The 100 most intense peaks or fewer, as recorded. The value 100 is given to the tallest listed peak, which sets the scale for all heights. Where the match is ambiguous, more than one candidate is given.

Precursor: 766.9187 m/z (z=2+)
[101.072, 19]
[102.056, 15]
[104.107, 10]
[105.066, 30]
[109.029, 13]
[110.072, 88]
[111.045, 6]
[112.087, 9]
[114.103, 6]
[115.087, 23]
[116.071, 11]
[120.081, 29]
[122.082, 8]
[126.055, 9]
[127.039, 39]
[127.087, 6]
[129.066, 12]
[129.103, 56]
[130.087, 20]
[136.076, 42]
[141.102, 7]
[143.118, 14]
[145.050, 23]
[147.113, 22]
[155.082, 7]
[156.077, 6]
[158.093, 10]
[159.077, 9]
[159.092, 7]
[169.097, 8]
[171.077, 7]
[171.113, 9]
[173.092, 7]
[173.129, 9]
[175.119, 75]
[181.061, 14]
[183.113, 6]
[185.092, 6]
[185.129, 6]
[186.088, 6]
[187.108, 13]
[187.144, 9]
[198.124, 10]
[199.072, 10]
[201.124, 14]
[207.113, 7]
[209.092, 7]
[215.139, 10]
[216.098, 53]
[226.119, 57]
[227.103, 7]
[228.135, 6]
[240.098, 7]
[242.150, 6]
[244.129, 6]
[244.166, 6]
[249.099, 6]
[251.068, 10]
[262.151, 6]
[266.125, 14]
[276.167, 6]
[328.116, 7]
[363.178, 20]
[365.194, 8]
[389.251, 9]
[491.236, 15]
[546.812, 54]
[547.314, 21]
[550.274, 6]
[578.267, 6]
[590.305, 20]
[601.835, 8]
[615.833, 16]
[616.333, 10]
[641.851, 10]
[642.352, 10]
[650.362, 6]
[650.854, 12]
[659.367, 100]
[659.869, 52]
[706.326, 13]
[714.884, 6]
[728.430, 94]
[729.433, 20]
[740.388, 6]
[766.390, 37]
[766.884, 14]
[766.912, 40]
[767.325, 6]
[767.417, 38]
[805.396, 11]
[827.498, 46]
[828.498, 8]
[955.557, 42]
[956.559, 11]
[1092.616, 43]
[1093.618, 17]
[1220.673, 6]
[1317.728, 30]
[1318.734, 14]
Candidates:
* SQPQHQVPIEITR [high, 99%]
Mods: none
Matched intensity: 62%
Backbone bonds with an ion: 9 of 12
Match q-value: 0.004
Neutral mass: 1531.823 Da
Specificity: one end was not made by the enzyme
Peak labels: 101.07 Imm-Q, 102.06 Imm-E, 110.07 Imm-H, 112.09 Imm-R-NH3, 158.09 y1-NH3, 175.12 y1, 187.14 IT-CO internal, 198.12 QP-CO internal, 199.07 b2-NH3, 215.14 IT internal, 216.10 b2, 226.12 QP internal, 228.14 QV internal, 266.13 QH internal, 276.17 y2, 363.18 PQH internal, 365.19 HQV internal, 389.25 y3, 491.24 QPQH internal, 546.81 y9 2+, 547.31 y9 2+ iso1, 550.27 a5, 578.27 b5, 590.31 PQHQV internal, 601.84 y10-H2O 2+, 650.36 y11-H2O 2+, 650.85 y11-NH3 2+, 659.37 y11 2+, 659.87 y11 2+ iso1, 706.33 b6, 714.88 y12-NH3 2+, 728.43 y6, 729.43 y6 iso1, 766.91 prec 2+, 767.42 prec 2+ iso1, 805.40 b7, 827.50 y7, 828.50 y7 iso1, 955.56 y8, 956.56 y8 iso1, 1092.62 y9, 1093.62 y9 iso1, 1220.67 y10, 1317.73 y11, 1318.73 y11 iso1

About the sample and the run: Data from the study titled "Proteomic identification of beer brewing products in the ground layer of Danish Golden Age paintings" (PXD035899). Sample details: material: painting ground layer (canvas). Digestion: trypsin. Acquired on Q Exactive HF with HCD.